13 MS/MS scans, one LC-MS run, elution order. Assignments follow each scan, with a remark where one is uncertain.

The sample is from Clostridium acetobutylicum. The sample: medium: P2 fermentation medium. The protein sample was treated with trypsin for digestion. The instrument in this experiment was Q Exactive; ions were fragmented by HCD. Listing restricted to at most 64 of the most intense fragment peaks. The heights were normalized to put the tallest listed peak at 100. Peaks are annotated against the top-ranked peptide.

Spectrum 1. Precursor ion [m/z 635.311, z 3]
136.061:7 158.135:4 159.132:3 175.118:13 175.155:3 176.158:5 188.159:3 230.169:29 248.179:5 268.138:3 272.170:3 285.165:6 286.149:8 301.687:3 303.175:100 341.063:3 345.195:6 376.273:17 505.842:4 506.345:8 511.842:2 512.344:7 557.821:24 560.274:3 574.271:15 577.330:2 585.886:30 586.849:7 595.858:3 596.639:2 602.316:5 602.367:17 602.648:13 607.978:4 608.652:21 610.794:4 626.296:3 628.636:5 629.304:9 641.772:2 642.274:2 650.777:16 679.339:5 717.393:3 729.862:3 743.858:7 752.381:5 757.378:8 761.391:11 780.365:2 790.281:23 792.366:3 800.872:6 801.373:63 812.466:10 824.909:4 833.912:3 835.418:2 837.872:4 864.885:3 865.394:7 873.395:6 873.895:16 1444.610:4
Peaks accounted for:
ion	m/z
y1	175.12
y2	303.18
y6	757.38
y7²⁺	557.82
y10²⁺	780.37
b1	345.20
b4	790.28
b5²⁺	574.27
b7²⁺	679.34
b8²⁺	743.86
b9²⁺	801.37
b10²⁺	865.39
y2-H2O	285.17
y2-NH3	286.15
b9-H2O²⁺	792.37
prec-H3PO4³⁺	602.65
prec-H2O³⁺	629.30
intact tag	230.17
Putative peptide: [+229.1629]-DY[+79.9663]SDK[+229.1629]PLEDQR
Chance of being right: 98%
Calculated monoisotopic mass: 1902.9130 Da; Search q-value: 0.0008; Taxon: Clostridium acetobutylicum

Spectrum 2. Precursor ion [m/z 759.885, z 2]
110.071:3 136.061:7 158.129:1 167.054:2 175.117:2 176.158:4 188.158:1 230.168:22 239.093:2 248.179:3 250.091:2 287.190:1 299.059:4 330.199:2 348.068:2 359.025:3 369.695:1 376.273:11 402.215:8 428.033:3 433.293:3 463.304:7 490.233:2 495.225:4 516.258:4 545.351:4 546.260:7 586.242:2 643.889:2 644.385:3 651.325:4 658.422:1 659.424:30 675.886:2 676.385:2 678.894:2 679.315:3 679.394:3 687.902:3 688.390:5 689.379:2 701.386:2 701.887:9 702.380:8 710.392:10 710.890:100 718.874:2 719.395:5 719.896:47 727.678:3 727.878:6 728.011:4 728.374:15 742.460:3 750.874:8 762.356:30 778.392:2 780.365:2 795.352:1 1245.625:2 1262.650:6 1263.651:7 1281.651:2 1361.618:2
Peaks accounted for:
ion	m/z
y1	376.27
y2	463.30
y4	659.42
b1	287.19
b2	402.22
b3	516.26
b4	679.32
y5-H3PO4	742.46
b5-H3PO4	762.36
a4	651.33
prec-H3PO4²⁺	710.89
prec-H2O²⁺	750.87
intact tag	230.17
Putative peptide: [+229.1629]-GDNYT[+79.9663]PVSK[+229.1629]
Chance of being right: 99%
Calculated monoisotopic mass: 1517.7533 Da; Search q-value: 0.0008; Taxon: Clostridium acetobutylicum

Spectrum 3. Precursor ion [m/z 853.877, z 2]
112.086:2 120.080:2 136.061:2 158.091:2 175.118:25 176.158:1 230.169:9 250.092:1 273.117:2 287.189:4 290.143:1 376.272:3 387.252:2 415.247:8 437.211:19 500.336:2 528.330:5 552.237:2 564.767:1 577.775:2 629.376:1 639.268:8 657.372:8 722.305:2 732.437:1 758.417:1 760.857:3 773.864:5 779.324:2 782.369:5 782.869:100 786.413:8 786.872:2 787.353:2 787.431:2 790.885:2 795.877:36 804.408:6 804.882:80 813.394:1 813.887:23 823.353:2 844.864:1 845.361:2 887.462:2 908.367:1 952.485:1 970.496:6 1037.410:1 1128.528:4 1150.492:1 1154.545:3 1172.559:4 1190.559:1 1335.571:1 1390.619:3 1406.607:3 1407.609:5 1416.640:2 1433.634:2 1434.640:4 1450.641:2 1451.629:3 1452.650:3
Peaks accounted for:
ion	m/z
y1	175.12
y2	290.14
y3	437.21
y4	552.24
y5	639.27
b1	287.19
b2	415.25
b3	528.33
b4	657.37
b5	786.41
b6	887.46
y1-NH3	158.09
y2-NH3	273.12
y6-H3PO4	722.31
y7-H3PO4	823.35
b7-H3PO4	970.50
b9-H3PO4	1172.56
b11-H3PO4	1434.64
a2	387.25
a3	500.34
a4	629.38
a5	758.42
prec-H3PO4²⁺	804.88
prec-H2O²⁺	844.86
prec-NH3²⁺	845.36
imm. R-NH3	112.09
imm. F	120.08
intact tag	230.17
Putative peptide: [+229.1629]-GQIEETT[+79.9663]SDFDR
Chance of being right: 95%
Calculated monoisotopic mass: 1705.7399 Da; Taxon: Clostridium acetobutylicum

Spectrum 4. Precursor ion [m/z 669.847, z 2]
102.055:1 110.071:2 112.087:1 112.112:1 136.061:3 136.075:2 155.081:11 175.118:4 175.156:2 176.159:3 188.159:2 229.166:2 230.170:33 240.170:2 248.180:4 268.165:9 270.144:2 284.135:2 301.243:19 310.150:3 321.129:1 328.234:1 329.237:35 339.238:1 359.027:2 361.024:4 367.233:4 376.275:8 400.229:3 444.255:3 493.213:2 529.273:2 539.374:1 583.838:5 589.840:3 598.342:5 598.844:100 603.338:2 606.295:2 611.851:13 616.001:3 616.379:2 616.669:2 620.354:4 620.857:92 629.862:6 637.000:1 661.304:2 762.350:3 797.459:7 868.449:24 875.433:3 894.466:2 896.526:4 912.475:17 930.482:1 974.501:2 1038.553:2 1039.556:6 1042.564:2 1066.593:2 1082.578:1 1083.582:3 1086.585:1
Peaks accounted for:
ion	m/z
y1	175.12
b1	329.24
b3	539.37
b5	797.46
b6	896.53
y4-H3PO4	444.26
y8-H3PO4	912.48
b8-H3PO4	1066.59
a1	301.24
prec-H3PO4²⁺	620.86
imm. E	102.06
imm. R-NH3	112.09
intact tag	230.17
Putative peptide: [+229.1629]-VPIEEVTS[+79.9663]R
Chance of being right: 55%
Also possible: [+229.1629]-VPIEEVT[+79.9663]SR (45%)
The site of the modification is ambiguous.
Taxon: Clostridium acetobutylicum

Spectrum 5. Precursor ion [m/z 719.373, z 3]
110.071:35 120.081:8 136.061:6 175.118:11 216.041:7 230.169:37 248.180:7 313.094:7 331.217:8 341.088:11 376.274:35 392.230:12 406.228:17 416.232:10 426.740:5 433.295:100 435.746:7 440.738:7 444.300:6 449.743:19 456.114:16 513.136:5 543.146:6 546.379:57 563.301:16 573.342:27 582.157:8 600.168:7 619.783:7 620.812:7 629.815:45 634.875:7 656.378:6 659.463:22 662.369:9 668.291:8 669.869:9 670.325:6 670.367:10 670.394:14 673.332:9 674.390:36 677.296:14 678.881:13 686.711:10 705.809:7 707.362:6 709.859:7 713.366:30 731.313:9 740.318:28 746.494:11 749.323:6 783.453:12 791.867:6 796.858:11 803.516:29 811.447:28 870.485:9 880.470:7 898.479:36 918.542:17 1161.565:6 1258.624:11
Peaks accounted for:
ion	m/z
y1	376.27
y2	433.30
y3	546.38
y4	659.46
y5	746.49
y6	803.52
y7	918.54
y8	1161.57
y9	1258.62
y9²⁺	629.82
y10²⁺	673.33
b1	331.22
b2	444.30
b3	573.34
b4	674.39
b5	811.45
b5²⁺	406.23
b6	898.48
b6²⁺	449.74
b8²⁺	619.78
b9²⁺	677.30
b10²⁺	705.81
b11²⁺	749.32
y9-H2O²⁺	620.81
b4-H2O	656.38
b6-H2O	880.47
b6-H2O²⁺	440.74
b9-H2O²⁺	668.29
b11-H2O²⁺	740.32
b12-H2O²⁺	796.86
a5	783.45
a6	870.49
prec-H3PO4³⁺	686.71
prec-H2O³⁺	713.37
internal PY[+79.9663]-CO	313.09
internal PY[+79.9663]	341.09
internal PY[+79.9663]D	456.11
internal PY[+79.9663]DG	513.14
internal SPY[+79.9663]D	543.15
internal PY[+79.9663]DGS	600.17
imm. H	110.07
imm. Y(ph)	216.04
intact tag	230.17
Putative peptide: [+229.1629]-TIETHSPY[+79.9663]DGSLIGK[+229.1629]
Chance of being right: 99%
Calculated monoisotopic mass: 2155.0968 Da; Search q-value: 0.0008; Taxon: Clostridium acetobutylicum

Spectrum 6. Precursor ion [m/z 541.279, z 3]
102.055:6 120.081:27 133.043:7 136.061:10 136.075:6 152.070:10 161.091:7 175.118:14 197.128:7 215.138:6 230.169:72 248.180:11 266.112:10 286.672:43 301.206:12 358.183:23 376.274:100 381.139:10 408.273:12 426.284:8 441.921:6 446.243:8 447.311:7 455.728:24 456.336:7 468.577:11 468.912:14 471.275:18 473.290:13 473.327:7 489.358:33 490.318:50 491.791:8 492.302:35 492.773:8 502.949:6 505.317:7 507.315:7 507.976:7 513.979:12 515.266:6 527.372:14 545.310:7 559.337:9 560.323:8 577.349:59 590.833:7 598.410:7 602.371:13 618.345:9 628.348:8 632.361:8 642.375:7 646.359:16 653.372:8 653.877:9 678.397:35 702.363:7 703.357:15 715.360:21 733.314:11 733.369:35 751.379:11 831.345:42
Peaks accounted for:
ion	m/z
y1	376.27
y2	490.32
y3	577.35
y4	678.40
b1	301.21
b5	831.35
y2-NH3	473.29
y3-H2O	559.34
y3-NH3	560.32
b3-H3PO4	471.28
b4-H3PO4	618.35
b5-H3PO4	733.37
imm. F	120.08
intact tag	230.17
Putative peptide: [+229.1629]-AS[+79.9663]TFDLTSNK[+229.1629]
Chance of being right: 55%
Also possible: [+229.1629]-AST[+79.9663]FDLTSNK[+229.1629] (45%)
The site of the modification is ambiguous.
Taxon: Clostridium acetobutylicum

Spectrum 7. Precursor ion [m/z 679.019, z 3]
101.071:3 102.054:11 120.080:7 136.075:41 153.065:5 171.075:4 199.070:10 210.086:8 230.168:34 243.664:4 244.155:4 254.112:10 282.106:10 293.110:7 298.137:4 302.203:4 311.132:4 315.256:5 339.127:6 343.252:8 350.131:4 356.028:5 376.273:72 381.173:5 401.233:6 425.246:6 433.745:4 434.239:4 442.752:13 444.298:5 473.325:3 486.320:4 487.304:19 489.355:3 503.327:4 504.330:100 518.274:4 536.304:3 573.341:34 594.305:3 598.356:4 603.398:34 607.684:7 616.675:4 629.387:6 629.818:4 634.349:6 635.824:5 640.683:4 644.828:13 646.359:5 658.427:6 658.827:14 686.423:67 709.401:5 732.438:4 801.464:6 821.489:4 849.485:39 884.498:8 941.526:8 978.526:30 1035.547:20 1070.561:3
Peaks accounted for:
ion	m/z
y1	376.27
y2	504.33
y3	603.40
y3²⁺	302.20
y4	732.44
b1	343.25
b2	444.30
b3	573.34
b4	686.42
b5	849.49
b6	978.53
b7	1035.55
y2-H2O	486.32
y2-NH3	487.30
y2-NH3²⁺	244.16
y5-H3PO4	801.46
y5-H3PO4²⁺	401.23
a1	315.26
a4	658.43
a5	821.49
prec-H3PO4³⁺	646.36
internal YE	293.11
internal YEG	350.13
imm. Q	101.07
imm. E	102.05
imm. Y	136.08
intact tag	230.17
Putative peptide: [+229.1629]-ITEIYEGTS[+79.9663]EVQK[+229.1629]
Chance of being right: 95%
Calculated monoisotopic mass: 2034.0328 Da; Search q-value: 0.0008; Taxon: Clostridium acetobutylicum

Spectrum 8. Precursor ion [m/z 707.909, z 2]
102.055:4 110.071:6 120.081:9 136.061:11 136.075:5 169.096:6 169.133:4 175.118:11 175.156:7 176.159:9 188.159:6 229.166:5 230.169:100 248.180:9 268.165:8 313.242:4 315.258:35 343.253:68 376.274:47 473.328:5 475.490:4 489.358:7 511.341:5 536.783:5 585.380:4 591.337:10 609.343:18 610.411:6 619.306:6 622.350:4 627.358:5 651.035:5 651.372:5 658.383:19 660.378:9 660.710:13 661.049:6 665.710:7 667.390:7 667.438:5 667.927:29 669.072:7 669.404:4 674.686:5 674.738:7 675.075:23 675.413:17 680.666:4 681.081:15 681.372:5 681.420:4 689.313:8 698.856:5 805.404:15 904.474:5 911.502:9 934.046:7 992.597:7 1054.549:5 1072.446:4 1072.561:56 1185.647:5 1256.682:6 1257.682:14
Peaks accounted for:
ion	m/z
y1	376.27
y2	619.31
y4	805.40
y5	904.47
y7	1072.56
y7²⁺	536.78
b1	343.25
b3	511.34
b4	610.41
y3-NH3	689.31
y7-H2O	1054.55
a1	315.26
internal PAV	268.17
imm. Y	136.08
intact tag	230.17
Putative peptide: [+229.1629]-LPAVVSY[+79.9663]K[+229.1629]
Chance of being right: 98%
Calculated monoisotopic mass: 1413.8038 Da; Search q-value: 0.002; Taxon: Clostridium acetobutylicum

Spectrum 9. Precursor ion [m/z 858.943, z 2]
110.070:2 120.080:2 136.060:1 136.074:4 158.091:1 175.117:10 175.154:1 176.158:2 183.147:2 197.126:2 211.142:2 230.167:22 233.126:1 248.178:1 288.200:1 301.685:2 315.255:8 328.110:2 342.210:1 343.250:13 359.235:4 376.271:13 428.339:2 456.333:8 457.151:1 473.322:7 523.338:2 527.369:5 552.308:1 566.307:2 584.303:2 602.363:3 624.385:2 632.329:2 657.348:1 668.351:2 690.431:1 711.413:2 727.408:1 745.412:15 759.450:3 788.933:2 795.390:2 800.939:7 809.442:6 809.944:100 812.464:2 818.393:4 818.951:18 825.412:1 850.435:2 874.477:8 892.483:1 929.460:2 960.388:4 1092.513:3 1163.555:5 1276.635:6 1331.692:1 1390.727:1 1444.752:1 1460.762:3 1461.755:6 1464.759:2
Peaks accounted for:
ion	m/z
y1	175.12
y2	288.20
y3	359.24
y6	632.33
y7	745.41
b1	343.25
b2	456.33
b3	527.37
b4	690.43
y1-NH3	158.09
y3-NH3	342.21
y7-H2O	727.41
y9-H3PO4	929.46
y10-H3PO4	1092.51
y11-H3PO4	1163.56
y12-H3PO4	1276.64
b5-H3PO4	759.45
b6-H3PO4	874.48
b11-H3PO4	1331.69
a1	315.26
a2	428.34
prec-H3PO4²⁺	809.94
imm. Y	136.07
intact tag	230.17
Putative peptide: [+229.1629]-IIAYS[+79.9663]DLGSEAIR
Chance of being right: 99%
Calculated monoisotopic mass: 1715.8698 Da; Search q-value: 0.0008; Taxon: Clostridium acetobutylicum

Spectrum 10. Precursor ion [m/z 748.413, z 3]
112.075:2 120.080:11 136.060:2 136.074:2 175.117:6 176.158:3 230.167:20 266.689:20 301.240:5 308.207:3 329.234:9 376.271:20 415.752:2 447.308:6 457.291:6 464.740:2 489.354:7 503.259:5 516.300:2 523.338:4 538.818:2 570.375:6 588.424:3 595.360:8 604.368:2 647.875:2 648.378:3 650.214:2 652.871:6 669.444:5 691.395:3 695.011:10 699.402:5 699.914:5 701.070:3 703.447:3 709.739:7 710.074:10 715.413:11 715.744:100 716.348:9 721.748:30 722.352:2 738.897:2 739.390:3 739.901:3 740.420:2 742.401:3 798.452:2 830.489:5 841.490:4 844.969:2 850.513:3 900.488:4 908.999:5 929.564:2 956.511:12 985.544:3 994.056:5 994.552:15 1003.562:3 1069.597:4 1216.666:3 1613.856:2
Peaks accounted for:
ion	m/z
y1	175.12
y2²⁺	266.69
y5²⁺	464.74
b1	329.23
b2	457.29
b3	570.38
b4	669.44
b6	841.49
b7	956.51
b8	1069.60
b9	1216.67
y3-H3PO4²⁺	308.21
y5-H3PO4	830.49
y5-H3PO4²⁺	415.75
y6-H3PO4	929.56
y7-H3PO4²⁺	538.82
y8-H3PO4²⁺	595.36
y9-H3PO4²⁺	652.87
y11-H3PO4²⁺	738.90
y13-H3PO4²⁺	844.97
y14-H3PO4²⁺	909.00
b13-H3PO4	1613.86
a1	301.24
prec-H3PO4³⁺	715.74
prec-H2O³⁺	742.40
imm. F	120.08
intact tag	230.17
Putative peptide: [+229.1629]-VQLVGDDLFVTNT[+79.9663]K[+229.1629]R
Chance of being right: 85%
Also possible: [+229.1629]-VQLVGDDLFVT[+79.9663]NTK[+229.1629]R (15%)
The site of the modification is ambiguous.
Calculated monoisotopic mass: 2242.2128 Da; Taxon: Clostridium acetobutylicum

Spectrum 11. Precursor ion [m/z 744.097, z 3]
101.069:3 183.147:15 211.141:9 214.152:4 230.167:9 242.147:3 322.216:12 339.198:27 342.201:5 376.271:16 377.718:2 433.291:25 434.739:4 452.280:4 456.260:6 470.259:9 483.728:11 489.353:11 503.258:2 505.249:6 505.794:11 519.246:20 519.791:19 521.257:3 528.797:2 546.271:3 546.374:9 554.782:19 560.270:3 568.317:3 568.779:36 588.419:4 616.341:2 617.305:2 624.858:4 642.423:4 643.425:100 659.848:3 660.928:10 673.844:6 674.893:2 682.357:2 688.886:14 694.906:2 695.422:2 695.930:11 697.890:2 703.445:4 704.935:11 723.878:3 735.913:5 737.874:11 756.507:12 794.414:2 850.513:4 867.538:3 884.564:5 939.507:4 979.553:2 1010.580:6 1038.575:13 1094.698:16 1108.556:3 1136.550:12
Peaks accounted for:
ion	m/z
y1	376.27
y2	433.29
y3	546.37
y4	643.43
y4²⁺	322.22
y5	756.51
y6	884.56
y8	1094.70
b6²⁺	483.73
b7²⁺	519.25
b8	1136.55
b8²⁺	568.78
b9²⁺	617.31
b10²⁺	673.84
b11²⁺	737.87
b12²⁺	794.41
y6-NH3	867.54
b2-H2O²⁺	242.15
b4-H3PO4²⁺	342.20
b5-H3PO4²⁺	377.72
b6-H3PO4²⁺	434.74
b7-H3PO4	939.51
b7-H3PO4²⁺	470.26
b8-H3PO4	1038.58
b8-H3PO4²⁺	519.79
b8-NH3²⁺	560.27
b9-H3PO4²⁺	568.32
b10-H3PO4²⁺	624.86
b11-H3PO4²⁺	688.89
a8	1108.56
internal PI-CO	183.15
internal PI	211.14
internal PIQ	339.20
internal PIQI	452.28
imm. Q	101.07
intact tag	230.17
Putative peptide: [+229.1629]-DRLS[+79.9663]ANAVPIQIPIGK[+229.1629]
Chance of being right: 99%
Calculated monoisotopic mass: 2229.2652 Da; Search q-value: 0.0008; Taxon: Clostridium acetobutylicum

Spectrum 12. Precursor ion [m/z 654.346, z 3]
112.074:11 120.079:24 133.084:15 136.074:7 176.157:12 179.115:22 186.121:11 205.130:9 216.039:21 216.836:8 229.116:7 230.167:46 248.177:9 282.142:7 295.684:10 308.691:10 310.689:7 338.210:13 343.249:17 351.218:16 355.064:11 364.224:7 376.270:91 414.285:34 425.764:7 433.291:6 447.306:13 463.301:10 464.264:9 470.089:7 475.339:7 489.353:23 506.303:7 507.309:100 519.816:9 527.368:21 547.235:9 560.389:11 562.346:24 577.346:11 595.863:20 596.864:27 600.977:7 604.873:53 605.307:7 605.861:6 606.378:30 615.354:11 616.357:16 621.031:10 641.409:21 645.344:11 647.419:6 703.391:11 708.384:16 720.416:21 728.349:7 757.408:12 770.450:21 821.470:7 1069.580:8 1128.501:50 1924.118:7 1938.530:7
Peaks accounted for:
ion	m/z
y1	376.27
y2	507.31
y3	606.38
y4	720.42
b1	343.25
b2	414.29
b3	527.37
b4	641.41
b5	770.45
b7	1128.50
y4-NH3	703.39
imm. Y	136.07
imm. Y(ph)	216.04
intact tag	230.17
Putative peptide: [+229.1629]-IALNEY[+79.9663]DLNVMK[+229.1629]
Chance of being right: 99%
Calculated monoisotopic mass: 1960.0146 Da; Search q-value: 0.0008; Taxon: Clostridium acetobutylicum

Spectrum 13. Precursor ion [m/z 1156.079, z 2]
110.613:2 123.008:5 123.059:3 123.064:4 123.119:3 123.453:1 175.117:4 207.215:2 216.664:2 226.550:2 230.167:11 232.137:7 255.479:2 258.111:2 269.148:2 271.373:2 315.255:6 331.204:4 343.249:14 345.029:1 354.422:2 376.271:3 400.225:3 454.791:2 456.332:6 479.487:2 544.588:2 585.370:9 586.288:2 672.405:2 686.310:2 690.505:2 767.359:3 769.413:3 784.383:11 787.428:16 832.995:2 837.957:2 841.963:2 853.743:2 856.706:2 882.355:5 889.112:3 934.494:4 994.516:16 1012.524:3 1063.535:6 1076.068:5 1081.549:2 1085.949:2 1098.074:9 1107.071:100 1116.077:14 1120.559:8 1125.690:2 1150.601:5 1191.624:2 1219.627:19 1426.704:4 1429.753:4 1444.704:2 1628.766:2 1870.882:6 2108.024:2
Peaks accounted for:
ion	m/z
y1	175.12
y2	232.14
y3	331.20
y8	882.36
b1	343.25
b2	456.33
b3	585.37
b4	672.41
b5	787.43
b6	934.49
b7	1063.54
b8	1120.56
b9	1219.63
b11	1429.75
y4-H3PO4	400.23
y6-H3PO4	586.29
y8-H3PO4	784.38
y10-H3PO4	994.52
y12-H3PO4	1150.60
y14-H3PO4	1426.70
y16-H3PO4	1628.77
y18-H3PO4	1870.88
b5-H2O	769.41
a1	315.26
a9	1191.62
prec-H3PO4²⁺	1107.07
intact tag	230.17
Putative peptide: [+229.1629]-IIESDFEGVPLPTGES[+79.9663]VGR
Chance of being right: 98%
Calculated monoisotopic mass: 2310.1347 Da; Taxon: Clostridium acetobutylicum